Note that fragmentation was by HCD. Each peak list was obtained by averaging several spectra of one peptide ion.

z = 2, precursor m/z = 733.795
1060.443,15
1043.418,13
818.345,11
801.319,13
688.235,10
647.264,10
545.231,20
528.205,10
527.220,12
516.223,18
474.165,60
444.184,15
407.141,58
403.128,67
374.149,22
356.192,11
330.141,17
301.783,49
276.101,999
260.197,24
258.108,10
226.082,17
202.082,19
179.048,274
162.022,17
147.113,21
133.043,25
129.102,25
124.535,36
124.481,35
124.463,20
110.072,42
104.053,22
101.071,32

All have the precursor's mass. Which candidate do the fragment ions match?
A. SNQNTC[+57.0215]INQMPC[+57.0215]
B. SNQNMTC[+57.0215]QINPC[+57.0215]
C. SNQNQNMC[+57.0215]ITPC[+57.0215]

The peptide is SNQNTC[+57.0215]INQMPC[+57.0215] (A).

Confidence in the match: high
Peaks accounted for: 276.10 is y2, 179.05 is y1, 407.14 is y3, 101.07 is imm. Q, 133.04 is imm. C(cam), 374.15 is internal NQM, 104.05 is imm. M, 545.23 is b5, 202.08 is b2, 516.22 is internal C[+57.0215]INQ, 330.14 is b3, 1060.44 is b9, 444.18 is b4, 801.32 is b7-NH3, 1043.42 is b9-NH3, 527.22 is b5-H2O, 356.19 is internal INQ, 818.35 is b7, 528.21 is b5-NH3, 688.24 is b6-NH3